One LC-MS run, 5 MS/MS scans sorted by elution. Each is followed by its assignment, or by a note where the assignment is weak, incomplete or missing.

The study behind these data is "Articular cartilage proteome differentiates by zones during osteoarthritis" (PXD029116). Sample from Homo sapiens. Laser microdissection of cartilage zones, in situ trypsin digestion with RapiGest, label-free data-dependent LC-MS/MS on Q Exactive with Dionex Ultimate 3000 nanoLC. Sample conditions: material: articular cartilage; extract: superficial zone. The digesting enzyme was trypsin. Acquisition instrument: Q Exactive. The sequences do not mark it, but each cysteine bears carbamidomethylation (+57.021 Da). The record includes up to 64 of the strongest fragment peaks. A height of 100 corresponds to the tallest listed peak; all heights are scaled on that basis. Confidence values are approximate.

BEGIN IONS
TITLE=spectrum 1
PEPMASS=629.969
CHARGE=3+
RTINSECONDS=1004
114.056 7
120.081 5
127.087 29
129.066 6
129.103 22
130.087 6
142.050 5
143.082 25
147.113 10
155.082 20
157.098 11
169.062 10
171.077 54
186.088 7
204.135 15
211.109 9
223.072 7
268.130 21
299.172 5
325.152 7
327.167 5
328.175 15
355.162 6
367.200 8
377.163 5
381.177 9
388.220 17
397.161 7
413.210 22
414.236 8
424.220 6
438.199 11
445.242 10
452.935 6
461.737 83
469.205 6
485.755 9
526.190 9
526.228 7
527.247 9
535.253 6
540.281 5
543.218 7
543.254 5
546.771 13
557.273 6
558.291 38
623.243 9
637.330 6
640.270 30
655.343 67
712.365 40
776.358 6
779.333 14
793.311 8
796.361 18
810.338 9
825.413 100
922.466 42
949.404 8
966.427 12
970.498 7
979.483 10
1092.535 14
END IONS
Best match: VGPP(+15.99)GSNGNP(+15.99)GPP(+15.99)GPP(+15.99)GPSGK
Confidence in the match: 0.65
Close rivals: other [0.35]
Fragment matches: {"internal GP-CO": 127.087, "a2+": 129.103, "y1-NH3+": 130.087, "internal P(+15.99)G-CO": 143.082, "y1+": 147.113, "internal GP": 155.082, "b2+": 157.098, "internal P(+15.99)G": 171.077, "y2+": 204.135, "internal PP(+15.99)": 211.109, "internal GPP(+15.99)": 268.130, "internal GPP(+15.99)G": 325.152, "y7++": 328.175, "internal PP(+15.99)GS": 355.162, "b4+": 367.200, "internal P(+15.99)GPP(+15.99)": 381.177, "y4+": 388.220, "y9++": 413.210, "b5+": 424.220, "internal P(+15.99)GPP(+15.99)G": 438.199, "y5+": 445.242, "y10++": 461.737, "internal PP(+15.99)GSN": 469.205, "internal PP(+15.99)GSNG": 526.228, "internal P(+15.99)GPP(+15.99)GP": 535.253, "y6-H2O+": 540.281, "internal P(+15.99)GSNGN": 543.218, "y12++": 546.771, "y6+": 558.291, "y7-H2O+": 637.330, "y7+": 655.343, "y8+": 712.365, "b9-NH3+": 779.333, "b9+": 796.361, "y9+": 825.413, "y10+": 922.466, "b11-NH3+": 949.404, "b11+": 966.427, "y11+": 979.483, "y12+": 1092.535}

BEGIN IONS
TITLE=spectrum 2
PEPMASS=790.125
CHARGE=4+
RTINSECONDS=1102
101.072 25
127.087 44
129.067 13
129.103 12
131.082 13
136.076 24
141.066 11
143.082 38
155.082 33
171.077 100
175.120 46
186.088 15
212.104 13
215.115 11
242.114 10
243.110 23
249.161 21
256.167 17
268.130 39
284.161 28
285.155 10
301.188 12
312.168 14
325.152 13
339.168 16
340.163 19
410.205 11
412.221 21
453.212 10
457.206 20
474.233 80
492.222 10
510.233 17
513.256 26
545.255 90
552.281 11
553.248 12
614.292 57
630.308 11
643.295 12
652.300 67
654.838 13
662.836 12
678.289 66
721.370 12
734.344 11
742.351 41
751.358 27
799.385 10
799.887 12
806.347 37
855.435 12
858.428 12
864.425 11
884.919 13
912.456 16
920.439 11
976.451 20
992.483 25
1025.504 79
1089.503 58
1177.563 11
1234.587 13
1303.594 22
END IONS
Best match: GGAGPP(+15.99)GPEGGKGAAGPP(+15.99)GPP(+15.99)GAAGTP(+15.99)GLQGM(+15.99)P(+15.99)GER
Confidence in the match: 0.35
Close rivals: other [0.65]
Fragment matches: {"Q immonium": 101.072, "y1+": 175.120, "b3+": 186.088, "a4+": 215.115, "internal P(+15.99)GA": 242.114, "b4+": 243.110, "internal GPP(+15.99)": 268.130, "internal P(+15.99)GL": 284.161, "a5+": 312.168, "internal GPP(+15.99)G": 325.152, "internal AGPP(+15.99)": 339.168, "b5+": 340.163, "internal PP(+15.99)GAA": 410.205, "internal P(+15.99)GLQ": 412.221, "b6+": 453.212, "y4-NH3+": 457.206, "y4+": 474.233, "b7-H2O+": 492.222, "b7+": 510.233, "y10-CH4SO++": 513.256, "y10++": 545.255, "y6-CH4SO+": 614.292, "y6+": 678.289, "b19-H2O++": 742.351, "b19++": 751.358, "b20++": 799.887, "y7+": 806.347, "y8-CH4SO+": 855.435, "b22++": 884.919, "y9-CH4SO+": 912.456, "b23++": 920.439, "y9+": 976.451, "y10-CH4SO+": 1025.504, "y10+": 1089.503, "b15+": 1177.563, "b16+": 1234.587}

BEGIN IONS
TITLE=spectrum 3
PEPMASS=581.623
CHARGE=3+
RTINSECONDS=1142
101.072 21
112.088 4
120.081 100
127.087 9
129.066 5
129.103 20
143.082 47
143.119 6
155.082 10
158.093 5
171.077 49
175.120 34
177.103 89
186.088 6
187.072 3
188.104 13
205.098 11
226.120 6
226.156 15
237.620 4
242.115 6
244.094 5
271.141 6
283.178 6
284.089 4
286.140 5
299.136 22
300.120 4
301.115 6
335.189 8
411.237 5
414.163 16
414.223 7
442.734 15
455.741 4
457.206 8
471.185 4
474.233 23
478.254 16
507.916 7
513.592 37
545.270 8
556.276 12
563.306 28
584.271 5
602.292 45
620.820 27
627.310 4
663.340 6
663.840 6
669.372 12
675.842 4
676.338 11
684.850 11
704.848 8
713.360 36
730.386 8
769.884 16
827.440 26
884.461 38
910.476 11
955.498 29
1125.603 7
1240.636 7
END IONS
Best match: GFP(+15.99)GQDGLAGPKGAP(+15.99)GER
Confidence in the match: 0.75
Close rivals: other [0.25]
Fragment matches: {"Q immonium": 101.072, "R-NH3 immonium": 112.088, "F immonium": 120.081, "internal GP-CO": 127.087, "internal AG": 129.066, "internal P(+15.99)G-CO": 143.082, "internal GP": 155.082, "y1-NH3+": 158.093, "internal P(+15.99)G": 171.077, "y1+": 175.120, "a2+": 177.103, "internal GQ": 186.088, "internal GE": 187.072, "b2+": 205.098, "internal AGP": 226.120, "internal PK": 226.156, "y4++": 237.620, "internal GAP(+15.99)": 242.115, "internal QD": 244.094, "internal GPK": 283.178, "internal DGL": 286.140, "internal P(+15.99)GQ": 299.136, "internal P(+15.99)GE": 300.120, "internal GQD": 301.115, "internal P(+15.99)GQD": 414.163, "y8++": 414.223, "y9++": 442.734, "y4-NH3+": 457.206, "internal P(+15.99)GQDG": 471.185, "y4+": 474.233, "y10++": 478.254, "y16+++": 513.592, "y5+": 545.270, "y12++": 563.306, "internal P(+15.99)GQDGL": 584.271, "y6+": 602.292, "y13++": 620.820, "y14-H2O++": 675.842, "y14-NH3++": 676.338, "y14++": 684.850, "y15-NH3++": 704.848, "y15++": 713.360, "y7+": 730.386, "y16++": 769.884, "y8+": 827.440, "y9+": 884.461, "y10+": 955.498, "y12+": 1125.603, "y13+": 1240.636}

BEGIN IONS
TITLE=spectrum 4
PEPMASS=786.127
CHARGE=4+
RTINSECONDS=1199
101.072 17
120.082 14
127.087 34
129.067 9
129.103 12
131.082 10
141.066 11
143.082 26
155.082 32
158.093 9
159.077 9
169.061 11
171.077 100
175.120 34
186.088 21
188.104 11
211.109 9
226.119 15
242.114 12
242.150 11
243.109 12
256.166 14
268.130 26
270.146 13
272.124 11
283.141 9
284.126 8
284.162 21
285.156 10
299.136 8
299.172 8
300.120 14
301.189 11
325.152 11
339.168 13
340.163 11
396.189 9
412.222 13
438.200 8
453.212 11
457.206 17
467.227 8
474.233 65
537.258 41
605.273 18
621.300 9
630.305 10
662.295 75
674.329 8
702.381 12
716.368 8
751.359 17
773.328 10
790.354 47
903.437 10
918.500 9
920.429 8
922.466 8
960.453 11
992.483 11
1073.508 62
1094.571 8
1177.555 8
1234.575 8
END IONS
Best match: GGAGPP(+15.99)GPEGGKGAAGP(+15.99)PGPP(+15.99)GAAGTP(+15.99)GLQGMP(+15.99)GER
Confidence in the match: 0.20
Close rivals: GGAGPP(+15.99)GPEGGKGAAGPP(+15.99)GP(+15.99)PGAAGTP(+15.99)GLQGMP(+15.99)GER [0.15]; other [0.65]
Too few site-determining ions to place the modification firmly.
Fragment matches under the best match: {"Q immonium": 101.072, "internal GP-CO": 127.087, "internal GA": 129.067, "internal GT-CO": 131.082, "internal GT-H2O": 141.066, "internal AA": 143.082, "internal GP": 155.082, "a3+": 158.093, "internal GT": 159.077, "internal P(+15.99)G": 171.077, "y1+": 175.120, "b3+": 186.088, "internal PP(+15.99)": 211.109, "internal AGP": 226.119, "internal AGP(+15.99)": 242.114, "internal LQ": 242.150, "b4+": 243.109, "internal GPP(+15.99)": 268.130, "internal GTP(+15.99)": 272.124, "internal GAGP": 283.141, "internal GPE": 284.126, "internal P(+15.99)GL": 284.162, "internal GLQ": 299.172, "internal P(+15.99)GE": 300.120, "internal GPP(+15.99)G": 325.152, "internal AGPP(+15.99)": 339.168, "b5+": 340.163, "internal P(+15.99)GLQ": 412.222, "b6+": 453.212, "y4-NH3+": 457.206, "internal PP(+15.99)GAAG": 467.227, "y4+": 474.233, "y10++": 537.258, "y5+": 605.273, "y6+": 662.295, "b19++": 751.359, "y7-NH3+": 773.328, "y7+": 790.354, "y8+": 903.437, "y9+": 960.453, "y10+": 1073.508, "b15+": 1177.555, "b16+": 1234.575}

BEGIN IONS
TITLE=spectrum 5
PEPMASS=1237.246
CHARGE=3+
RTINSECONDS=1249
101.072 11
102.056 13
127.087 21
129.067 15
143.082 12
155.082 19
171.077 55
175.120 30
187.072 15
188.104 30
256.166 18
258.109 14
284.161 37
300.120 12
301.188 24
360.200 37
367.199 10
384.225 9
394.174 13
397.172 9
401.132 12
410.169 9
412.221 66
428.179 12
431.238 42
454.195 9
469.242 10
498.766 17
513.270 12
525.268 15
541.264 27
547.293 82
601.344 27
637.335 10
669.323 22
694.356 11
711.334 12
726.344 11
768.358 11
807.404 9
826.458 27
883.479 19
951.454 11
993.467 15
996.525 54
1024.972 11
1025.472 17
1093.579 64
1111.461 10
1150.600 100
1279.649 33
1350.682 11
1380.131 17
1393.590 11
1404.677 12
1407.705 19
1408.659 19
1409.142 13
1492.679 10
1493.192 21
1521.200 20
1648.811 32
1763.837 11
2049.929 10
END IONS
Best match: AGEP(+15.99)GLQGPAGPP(+15.99)GEKGEP(+15.99)GDDGPSGAEGPP(+15.99)GPQGLAGQR
Confidence in the match: 0.70
Close rivals: other [0.30]
Fragment matches: {"a2+": 101.072, "E immonium": 102.056, "internal GP-CO": 127.087, "b2+": 129.067, "internal P(+15.99)G-CO": 143.082, "internal GP": 155.082, "internal P(+15.99)G": 171.077, "y1+": 175.120, "internal GE": 187.072, "b3+": 258.109, "internal P(+15.99)GL": 284.161, "internal GEP(+15.99)": 300.120, "y3+": 360.200, "internal PP(+15.99)GE": 397.172, "internal P(+15.99)GDD": 401.132, "b5-H2O+": 410.169, "internal P(+15.99)GLQ": 412.221, "b5+": 428.179, "y4+": 431.238, "internal P(+15.99)GLQG": 469.242, "y10++": 498.766, "a6+": 513.270, "internal PP(+15.99)GEK": 525.268, "b6+": 541.264, "y11++": 547.293, "y6+": 601.344, "b7+": 669.323, "b8+": 726.344, "y8+": 826.458, "y9+": 883.479, "b11+": 951.454, "y10+": 996.525, "y22++": 1024.972, "y22++ isotope": 1025.472, "y11+": 1093.579, "y12+": 1150.600, "y13+": 1279.649, "y14+": 1350.682, "y29++": 1380.131, "y15+": 1407.705, "y32++": 1492.679, "y32++ isotope": 1493.192, "y33++": 1521.200, "y18+": 1648.811, "y19+": 1763.837}